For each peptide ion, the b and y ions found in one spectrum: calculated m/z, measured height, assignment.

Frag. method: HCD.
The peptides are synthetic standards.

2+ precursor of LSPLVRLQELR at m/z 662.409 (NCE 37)
175.119 : 539 y1
201.123 : 93 b2
288.203 : 1000 y2
298.176 : 97 b3
407.748 : 20 y6^2
411.260 : 32 b4
417.246 : 39 y3
457.283 : 32 y7^2
510.329 : 13 b5
513.825 : 6 y8^2
518.811 : 13 b9^2
545.304 : 114 y4
562.351 : 323 y9^2
605.867 : 109 y10^2
658.388 : 236 y5
666.430 : 70 b6
779.514 : 11 b7
814.489 : 18 y6
907.572 : 48 b8
913.558 : 15 y7
1026.642 : 9 y8
1036.615 : 424 b9
1123.695 : 19 y9
1149.699 : 69 b10

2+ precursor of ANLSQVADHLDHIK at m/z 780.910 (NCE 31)
147.113 : 179 y1
186.087 : 1000 b2
260.197 : 157 y2
299.171 : 374 b3
386.203 : 149 b4
397.256 : 279 y3
439.230 : 63 y7^2
474.749 : 33 y8^2
512.283 : 203 y4
514.262 : 84 b5
524.283 : 53 y9^2
525.272 : 19 b10^2
588.312 : 72 y10^2
613.330 : 84 b6
625.367 : 121 y5
631.828 : 218 y11^2
651.315 : 296 b12^2
684.367 : 32 b7
688.370 : 155 y12^2
707.857 : 62 b13^2
745.392 : 88 y13^2
762.426 : 436 y6
877.453 : 271 y7
936.453 : 83 b9
948.490 : 731 y8
1047.558 : 532 y9
1049.537 : 54 b10
1164.564 : 245 b11
1175.617 : 161 y10
1262.649 : 472 y11
1301.623 : 131 b12
1375.733 : 68 y12
1414.707 : 47 b13

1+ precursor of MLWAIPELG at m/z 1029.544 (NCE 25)
415.219 : 707 y4
431.211 : 129 b3
502.248 : 1000 b4
528.303 : 58 y5
615.332 : 560 b5
954.512 : 107 b8

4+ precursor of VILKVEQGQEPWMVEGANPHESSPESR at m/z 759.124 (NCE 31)
175.119 : 133 y1
213.160 : 918 b2
262.151 : 628 y2
326.244 : 184 b3
391.194 : 24 y3
396.180 : 64 y7^2
405.758 : 42 b7^2
434.269 : 38 b8^2
454.339 : 131 b4
464.710 : 352 y8^2
488.246 : 352 y4
498.298 : 92 b9^2
499.231 : 14 y14^3
513.236 : 770 y9^2
553.407 : 245 b5
562.819 : 171 b10^2
570.257 : 159 y10^2
575.278 : 222 y5
604.937 : 18 y16^3
605.776 : 78 y11^2
611.346 : 72 b11^2
634.287 : 700 y12^2
637.288 : 664 y17^3
662.310 : 560 y6
682.450 : 216 b6
698.808 : 828 y13^2
704.385 : 61 b12^2
748.342 : 1000 y14^2
769.905 : 24 b13^2
791.353 : 462 y7
810.508 : 210 b7
813.862 : 819 y15^2
867.530 : 113 b8
906.902 : 247 y16^2
912.472 : 278 b16^2
928.412 : 161 y8
941.112 : 37 y25^3
955.429 : 522 y17^2
995.588 : 176 b9
1019.950 : 28 y18^2
1025.465 : 819 y9
1053.538 : 20 b19^2
1124.631 : 445 b10
1139.508 : 190 y10
1210.545 : 57 y11
1267.566 : 210 y12
1396.609 : 159 y13
1407.763 : 36 b12
1495.677 : 67 y14
1626.718 : 41 y15

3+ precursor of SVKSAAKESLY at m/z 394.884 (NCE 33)
182.081 : 1000 y1
187.108 : 146 b2
295.165 : 15 y2
315.203 : 35 b3
401.227 : 47 b8^2
402.235 : 83 b4
444.743 : 80 b9^2
473.272 : 92 b5
544.309 : 188 b6
639.335 : 18 y5
672.404 : 55 b7
801.446 : 28 b8
888.479 : 15 b9

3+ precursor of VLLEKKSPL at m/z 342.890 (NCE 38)
132.102 : 102 y1
213.160 : 43 b2
229.155 : 1000 y2
316.187 : 251 y3
351.213 : 36 y6^2
407.755 : 59 y7^2
444.282 : 121 y4
572.377 : 127 y5
701.419 : 99 y6

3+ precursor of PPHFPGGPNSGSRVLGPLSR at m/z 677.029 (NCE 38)
175.119 : 103 y1
195.113 : 25 b2
262.151 : 18 y2
332.172 : 29 b3
472.288 : 20 y4
479.240 : 61 b4
529.309 : 58 y5
564.828 : 8 y11^2
642.393 : 54 y6
670.376 : 27 y13^2
698.886 : 34 y14^2
727.397 : 77 y15^2
741.462 : 35 y7
775.924 : 1000 y16^2
779.400 : 11 b16^2
849.458 : 280 y17^2
917.987 : 76 y18^2
966.514 : 47 y19^2

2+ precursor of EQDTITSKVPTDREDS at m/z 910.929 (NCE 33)
258.108 : 75 b2
373.135 : 74 b3
474.183 : 125 b4
506.221 : 203 y4
567.275 : 7 y10^2
587.267 : 46 b5
617.799 : 28 y11^2
621.247 : 20 y5
674.341 : 20 y12^2
688.315 : 34 b6
722.295 : 34 y6
724.865 : 71 y13^2
775.347 : 24 b7
782.378 : 47 y14^2
800.894 : 8 b14^2
819.348 : 1000 y7
846.408 : 24 y15^2
858.408 : 45 b15^2
903.442 : 23 b8
918.416 : 328 y8
1002.510 : 136 b9
1046.511 : 155 y9
1099.563 : 7 b10
1133.543 : 253 y10
1234.591 : 478 y11
1315.638 : 8 b12
1347.675 : 95 y12
1448.723 : 40 y13
1563.750 : 54 y14

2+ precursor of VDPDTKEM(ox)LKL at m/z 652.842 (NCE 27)
132.102 : 14 y1
215.103 : 83 b2
260.197 : 49 y2
439.754 : 19 y7^2
497.268 : 19 y8^2
545.794 : 1000 y9^2
603.308 : 135 y10^2
649.359 : 16 y5
777.454 : 22 y6
878.502 : 37 y7
993.529 : 29 y8
1090.581 : 92 y9

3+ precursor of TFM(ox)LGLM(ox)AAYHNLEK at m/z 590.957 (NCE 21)
147.113 : 26 y1
249.123 : 234 b2
396.159 : 80 b3
503.282 : 8 y4
509.243 : 54 b4
546.761 : 33 y9^2
566.264 : 11 b5
603.303 : 39 y10^2
631.814 : 326 y11^2
640.341 : 28 y5
688.356 : 340 y12^2
761.873 : 1000 y13^2
803.405 : 34 y6
835.407 : 40 y14^2
874.442 : 10 y7
945.479 : 27 y8